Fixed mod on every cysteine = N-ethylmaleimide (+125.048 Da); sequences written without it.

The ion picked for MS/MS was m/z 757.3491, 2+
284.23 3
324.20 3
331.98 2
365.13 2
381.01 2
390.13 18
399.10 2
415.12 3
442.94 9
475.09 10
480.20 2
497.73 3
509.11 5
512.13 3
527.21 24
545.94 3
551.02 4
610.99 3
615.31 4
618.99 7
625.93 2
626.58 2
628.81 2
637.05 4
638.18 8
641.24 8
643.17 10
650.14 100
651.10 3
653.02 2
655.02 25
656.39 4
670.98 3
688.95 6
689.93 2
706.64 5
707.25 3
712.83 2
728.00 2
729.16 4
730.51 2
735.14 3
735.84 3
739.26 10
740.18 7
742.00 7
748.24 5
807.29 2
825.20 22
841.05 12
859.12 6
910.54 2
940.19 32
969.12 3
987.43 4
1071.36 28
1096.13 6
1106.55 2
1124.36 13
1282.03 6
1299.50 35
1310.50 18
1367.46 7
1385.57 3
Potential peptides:
  TLCMDAVQHWGK (confidence 0.99)
Modified residues: only the fixed ones
Molecular formula: C66H100N18O19S2
Theoretical neutral mass: 1512.6854 Da
Error: -1.1 ppm
Share of listed intensity explained: 71%
Cleavages seen: 9 of 11
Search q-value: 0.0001
Protein match: Sucrase-isomaltase, intestinal (Mgam, A0A571BF69)
Species: Mus musculus
Measured neutral mass: 1512.684 Da
Order not shown by the fragments: T1-L2, A6-V7
What each peak is:
284.23 3 ?
324.20 3 ?
331.98 2 ?
365.13 2 ?
381.01 2 ?
390.13 18 y3
399.10 2 ?
415.12 3 a3
442.94 9 b3
475.09 10 ?
480.20 2 ?
497.73 3 ?
509.11 5 y4-H2O
512.13 3 ?
527.21 24 y4
545.94 3 ?
551.02 4 ?
610.99 3 ?
615.31 4 ?
618.99 7 ?
625.93 2 ?
626.58 2 ?
628.81 2 ?
637.05 4 ?
638.18 8 y5-NH3
641.24 8 ?
643.17 10 ?
650.14 100 y10²⁺
651.10 3 ?
653.02 2 ?
655.02 25 y5
656.39 4 ?
670.98 3 b5-H2O
688.95 6 b5
689.93 2 b5+i
706.64 5 ?
707.25 3 ?
712.83 2 ?
728.00 2 ?
729.16 4 ?
730.51 2 ?
735.14 3 ?
735.84 3 ?
739.26 10 ?
740.18 7 ?
742.00 7 ?
748.24 5 parent-H2O²⁺
807.29 2 y7-H2O
825.20 22 y7
841.05 12 b7-H2O
859.12 6 b7
910.54 2 ?
940.19 32 y8
969.12 3 ?
987.43 4 b8
1071.36 28 y9
1096.13 6 ?
1106.55 2 ?
1124.36 13 b9
1282.03 6 ?
1299.50 35 y10
1310.50 18 b10
1367.46 7 b11
1385.57 3 ?

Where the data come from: Proteins were cut into peptides with trypsin. Data were collected with CID fragmentation on Orbitrap Fusion Lumos. Fragment m/z values are accurate only to about 0.5.